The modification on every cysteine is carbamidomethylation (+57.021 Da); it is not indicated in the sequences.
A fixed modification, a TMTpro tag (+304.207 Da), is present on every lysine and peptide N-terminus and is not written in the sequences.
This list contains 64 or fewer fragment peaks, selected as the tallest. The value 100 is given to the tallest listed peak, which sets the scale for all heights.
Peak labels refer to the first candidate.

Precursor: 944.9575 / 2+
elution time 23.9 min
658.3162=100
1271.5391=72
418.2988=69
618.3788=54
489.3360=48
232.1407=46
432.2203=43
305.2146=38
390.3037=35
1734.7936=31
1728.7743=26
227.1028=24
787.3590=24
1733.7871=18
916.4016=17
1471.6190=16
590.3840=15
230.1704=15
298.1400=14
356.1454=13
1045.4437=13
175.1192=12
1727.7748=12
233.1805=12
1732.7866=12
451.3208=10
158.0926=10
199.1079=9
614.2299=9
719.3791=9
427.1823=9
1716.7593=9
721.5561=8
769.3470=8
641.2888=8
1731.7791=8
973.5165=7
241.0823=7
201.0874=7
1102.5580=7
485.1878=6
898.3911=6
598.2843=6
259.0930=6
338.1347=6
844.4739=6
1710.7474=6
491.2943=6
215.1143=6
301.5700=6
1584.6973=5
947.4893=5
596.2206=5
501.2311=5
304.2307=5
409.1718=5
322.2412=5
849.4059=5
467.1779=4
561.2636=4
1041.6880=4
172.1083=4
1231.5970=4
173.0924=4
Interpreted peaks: 158.09 is y1-NH3+, 173.09 is internal AE-CO, 175.12 is y1+, 199.11 is internal EP-CO, 201.09 is internal AE, 215.11 is y2-NH3+, 227.10 is internal EP, 232.14 is y2+, 241.08 is internal EE-H2O, 259.09 is internal EE, 298.14 is internal AEP, 305.21 is intact tag, 338.13 is internal EPE-H2O, 356.15 is internal EPE, 390.30 is a1+, 418.30 is b1+, 427.18 is internal AEPE, 432.22 is y4+, 485.19 is internal EPEE, 489.34 is b2+, 561.26 is y5+, 590.38 is a3+, 614.23 is internal PEEEE, 618.38 is b3+, 641.29 is y6-NH3+, 658.32 is y6+, 769.35 is y7-H2O+, 787.36 is y7+, 844.47 is b5+, 898.39 is y8-H2O+, 916.40 is y8+, 973.52 is b6+, 1045.44 is y9+, 1102.56 is b7+, 1231.60 is b8+, 1271.54 is y11+, 1471.62 is y13+
Proposed sequence: LAEPEEEEPEAEGR, probability 0.99
Mods: only the fixed ones | Formula: C73[13C]7H126N18[15N]2O32 | Precursor error: -1.0 ppm | Intensity explained: 76% | Protein: Matrix remodeling associated 7 (Mxra7, A0ABK0M2I8) | Taxon: Rattus norvegicus

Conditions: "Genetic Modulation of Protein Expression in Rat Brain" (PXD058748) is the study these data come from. Species of origin: Rattus norvegicus. The sample: material: whole brain. Digestion protease: trypsin. The measurements used Orbitrap Fusion as the mass spectrometer and HCD for fragmentation.